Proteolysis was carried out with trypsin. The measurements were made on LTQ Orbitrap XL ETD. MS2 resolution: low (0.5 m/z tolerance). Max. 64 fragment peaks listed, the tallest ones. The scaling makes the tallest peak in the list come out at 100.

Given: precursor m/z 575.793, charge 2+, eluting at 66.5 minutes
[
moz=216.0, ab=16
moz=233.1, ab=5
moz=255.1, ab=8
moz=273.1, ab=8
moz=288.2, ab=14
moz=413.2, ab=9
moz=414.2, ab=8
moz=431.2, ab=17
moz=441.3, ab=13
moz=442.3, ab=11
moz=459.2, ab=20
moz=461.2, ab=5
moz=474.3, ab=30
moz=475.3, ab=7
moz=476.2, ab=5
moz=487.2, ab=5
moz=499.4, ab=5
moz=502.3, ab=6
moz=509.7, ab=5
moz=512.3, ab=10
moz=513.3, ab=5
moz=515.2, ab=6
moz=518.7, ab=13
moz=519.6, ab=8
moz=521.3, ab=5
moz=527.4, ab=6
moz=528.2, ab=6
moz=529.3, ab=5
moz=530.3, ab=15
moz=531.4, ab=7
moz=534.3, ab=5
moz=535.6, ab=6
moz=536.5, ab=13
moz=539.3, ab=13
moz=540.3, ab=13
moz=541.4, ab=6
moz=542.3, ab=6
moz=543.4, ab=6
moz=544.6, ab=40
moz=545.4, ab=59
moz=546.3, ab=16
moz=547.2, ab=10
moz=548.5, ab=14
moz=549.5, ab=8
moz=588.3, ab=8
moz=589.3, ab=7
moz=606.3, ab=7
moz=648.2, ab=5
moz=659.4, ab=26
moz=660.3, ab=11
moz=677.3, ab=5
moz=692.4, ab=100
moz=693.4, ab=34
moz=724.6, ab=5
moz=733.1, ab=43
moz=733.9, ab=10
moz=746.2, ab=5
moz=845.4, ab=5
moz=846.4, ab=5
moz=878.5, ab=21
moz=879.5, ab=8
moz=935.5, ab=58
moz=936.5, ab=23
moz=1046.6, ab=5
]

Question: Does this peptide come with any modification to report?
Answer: No, none.

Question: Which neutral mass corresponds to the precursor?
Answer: 1149.571 Da. Working: subtract the proton mass 1.00728 from the m/z, then multiply by 2.

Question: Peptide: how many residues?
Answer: It has 9 residues.

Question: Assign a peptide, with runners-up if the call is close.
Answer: NTGWFAWLR (0.99)

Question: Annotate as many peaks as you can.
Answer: 216.0 is b2; 255.1 is b3-H2O; 273.1 is b3; 288.2 is y2; 459.2 is b4; 474.3 is y3; 475.3 is y3 isotope; 545.4 is y4; 546.3 is y4 isotope; 588.3 is b5-H2O; 606.3 is b5; 677.3 is b6; 692.4 is y5; 693.4 is y5 isotope; 845.4 is b7-H2O; 846.4 is b7-NH3; 878.5 is y6; 879.5 is y6 isotope; 935.5 is y7; 936.5 is y7 isotope

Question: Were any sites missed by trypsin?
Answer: Missed sites: 0.

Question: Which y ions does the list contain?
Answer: y2, y3, y4, y5, y6 and y7.

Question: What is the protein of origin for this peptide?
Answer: Chorein N-terminal domain-containing protein (TCDM_08064, V5BHK6), residues 526 to 534.